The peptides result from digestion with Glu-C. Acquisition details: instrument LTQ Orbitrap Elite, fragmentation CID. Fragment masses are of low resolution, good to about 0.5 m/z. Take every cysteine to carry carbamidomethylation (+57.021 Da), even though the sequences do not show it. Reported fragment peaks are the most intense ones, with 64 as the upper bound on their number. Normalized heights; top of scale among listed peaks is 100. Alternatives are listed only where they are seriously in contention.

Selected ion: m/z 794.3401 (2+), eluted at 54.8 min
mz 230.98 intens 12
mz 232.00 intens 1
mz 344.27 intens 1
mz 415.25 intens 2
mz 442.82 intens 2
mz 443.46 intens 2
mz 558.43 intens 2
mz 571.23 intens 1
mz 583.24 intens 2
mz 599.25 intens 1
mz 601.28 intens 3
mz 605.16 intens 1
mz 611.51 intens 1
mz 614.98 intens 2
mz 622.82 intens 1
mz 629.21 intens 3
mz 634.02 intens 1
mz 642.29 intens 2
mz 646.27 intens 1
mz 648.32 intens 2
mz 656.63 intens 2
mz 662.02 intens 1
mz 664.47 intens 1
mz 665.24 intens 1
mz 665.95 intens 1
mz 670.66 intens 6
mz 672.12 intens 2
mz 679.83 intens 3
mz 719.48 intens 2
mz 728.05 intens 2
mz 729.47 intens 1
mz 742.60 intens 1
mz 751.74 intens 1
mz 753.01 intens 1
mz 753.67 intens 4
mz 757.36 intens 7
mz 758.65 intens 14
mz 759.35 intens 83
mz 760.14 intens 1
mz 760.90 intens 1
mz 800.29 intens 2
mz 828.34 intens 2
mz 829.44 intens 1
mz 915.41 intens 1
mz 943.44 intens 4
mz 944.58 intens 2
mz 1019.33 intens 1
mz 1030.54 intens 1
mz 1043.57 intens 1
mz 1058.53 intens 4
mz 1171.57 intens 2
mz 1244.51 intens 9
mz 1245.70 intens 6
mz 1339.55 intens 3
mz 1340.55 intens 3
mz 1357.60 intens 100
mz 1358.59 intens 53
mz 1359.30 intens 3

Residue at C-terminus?
Residue: aspartate (D).

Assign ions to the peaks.
  230.98 y2
  443.46 b5
  601.28 a7
  629.21 b7
  757.36 b8
  943.44 b10
  944.58 b10 M+1
  1058.53 b11
  1244.51 b13
  1245.70 b13 M+1
  1339.55 b14-H2O
  1357.60 b14
  1358.59 b14 M+1

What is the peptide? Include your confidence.
GEKGADAQADDGEIPD
Confidence in the match: 99%

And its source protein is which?
Nascent polypeptide-associated complex subunit beta (btf3, Q92371), residues 127 to 142.

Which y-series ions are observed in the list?
y2.

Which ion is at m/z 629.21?
The peak at m/z 629.21 is b7: the first 7 residues (GEKGADA), charge 1+.

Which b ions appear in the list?
b5, b7, b8, b10, b11, b13 and b14.